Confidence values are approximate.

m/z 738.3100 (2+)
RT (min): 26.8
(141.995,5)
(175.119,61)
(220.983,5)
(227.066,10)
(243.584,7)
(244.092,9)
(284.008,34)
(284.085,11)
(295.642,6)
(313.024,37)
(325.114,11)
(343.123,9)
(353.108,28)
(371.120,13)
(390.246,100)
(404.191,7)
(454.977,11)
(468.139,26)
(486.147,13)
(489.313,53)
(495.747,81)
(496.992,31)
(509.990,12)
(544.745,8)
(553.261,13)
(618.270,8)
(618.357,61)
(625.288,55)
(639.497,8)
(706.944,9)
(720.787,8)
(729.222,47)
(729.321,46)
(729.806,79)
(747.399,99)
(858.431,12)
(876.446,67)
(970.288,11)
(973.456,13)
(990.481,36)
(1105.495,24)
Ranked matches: {"(-17.03)-QDGSDNEEEVSKR": "90%"}
Elemental formula: C57H90N18O28; Precursor mass error: -8.0 ppm; Share of listed intensity explained: 81%; Protein match: Proenkephalin-A (PENK, P01210); Residues: 173-185; Measured neutral mass: 1474.605 Da; Stretches of unproven order: Q1-D2, S11-K12
Fragment assignments: 175.12 (y1), 390.25 (y3), 489.31 (y4), 618.36 (y5), 747.40 (y6), 876.45 (y7), 990.48 (y8), 495.75 (y8^2+), 553.26 (y9^2+), 625.29 (y11^2+), 227.07 (b2), 284.09 (b3), 371.12 (b4), 486.15 (b5), 729.22 (b7), 858.43 (y7-H2O), 973.46 (y8-NH3), 544.75 (y9-NH3^2+), 353.11 (b4-H2O), 468.14 (b5-H2O), 970.29 (b9-NH3), 343.12 (a4), 729.32 (precursor-H2O^2+), 729.81 (precursor-NH3^2+), 244.09 (internal NE)

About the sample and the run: The sample was taken from Homo sapiens. Fragmentation used: HCD.